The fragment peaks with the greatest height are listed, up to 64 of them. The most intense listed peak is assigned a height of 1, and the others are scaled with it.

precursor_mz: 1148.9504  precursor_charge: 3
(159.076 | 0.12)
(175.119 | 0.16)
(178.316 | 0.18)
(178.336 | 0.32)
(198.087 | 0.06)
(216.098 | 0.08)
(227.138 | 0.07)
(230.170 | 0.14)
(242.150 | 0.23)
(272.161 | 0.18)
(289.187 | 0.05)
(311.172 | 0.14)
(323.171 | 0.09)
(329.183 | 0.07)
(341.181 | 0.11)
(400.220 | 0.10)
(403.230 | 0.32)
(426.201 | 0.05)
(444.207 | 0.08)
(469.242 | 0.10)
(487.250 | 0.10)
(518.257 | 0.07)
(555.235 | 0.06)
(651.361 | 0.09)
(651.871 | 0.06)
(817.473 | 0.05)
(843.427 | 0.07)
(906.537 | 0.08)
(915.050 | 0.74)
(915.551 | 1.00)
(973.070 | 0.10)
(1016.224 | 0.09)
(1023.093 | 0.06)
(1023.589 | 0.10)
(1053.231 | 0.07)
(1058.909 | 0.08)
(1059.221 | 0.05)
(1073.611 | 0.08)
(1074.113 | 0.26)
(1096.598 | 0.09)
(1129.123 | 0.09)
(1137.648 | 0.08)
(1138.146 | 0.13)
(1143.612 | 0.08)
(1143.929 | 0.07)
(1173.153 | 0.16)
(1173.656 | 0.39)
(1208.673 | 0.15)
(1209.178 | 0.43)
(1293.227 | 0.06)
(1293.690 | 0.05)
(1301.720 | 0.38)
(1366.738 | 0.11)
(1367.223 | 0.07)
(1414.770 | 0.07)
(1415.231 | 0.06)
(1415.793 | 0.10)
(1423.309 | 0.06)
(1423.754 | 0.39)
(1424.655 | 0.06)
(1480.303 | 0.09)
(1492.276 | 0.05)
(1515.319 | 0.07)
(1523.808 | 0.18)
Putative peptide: SALQSINEWAAQTTDGK[+229.1629]LPEVTK[+229.1629]DVER
Confidence in the match: 99%
PTMs: a TMT 6/10/11-plex tag on K17 and a TMT 6/10/11-plex tag on K23; Chemical formula: C144[13C]8H248N38[15N]2O50; Matched intensity: 60%; Protein: Serpin H1 (SERPINH1, P50454); Species: Homo sapiens; Neutral mass: 3443.829 Da; Residues the ladder does not order: S1-A2, I6-E8, T14-D15, G16-L18, P19-K23, V25-E26
Explained peaks:
b2: 159.076
y1: 175.119
cleaved tag: 230.170
b3: 272.161
int(LQS-H2O): 311.172
int(LQS): 329.183
b4: 400.220
y3: 403.230
int(SINE): 444.207
b5-H2O: 469.242
b5: 487.250
y4: 518.257
y9^2: 651.361
b8: 843.427
y12-NH3^2: 906.537
y12^2: 915.050
y12^2 M+1: 915.551
y14^2: 1023.093
y14^2 M+1: 1023.589
y15^2: 1073.611
y16-NH3^2: 1129.123
y16^2: 1137.648
y16^2 M+1: 1138.146
y17^2: 1173.153
y17^2 M+1: 1173.656
y18^2: 1208.673
y18^2 M+1: 1209.178
y9: 1301.720

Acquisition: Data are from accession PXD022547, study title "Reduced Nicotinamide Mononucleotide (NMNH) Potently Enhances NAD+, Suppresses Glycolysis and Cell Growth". Species sampled: Homo sapiens. Sample details: material: cultured cells. The enzyme used for digestion was trypsin. Peptides were fragmented with HCD and the spectra were recorded on Orbitrap Fusion Lumos.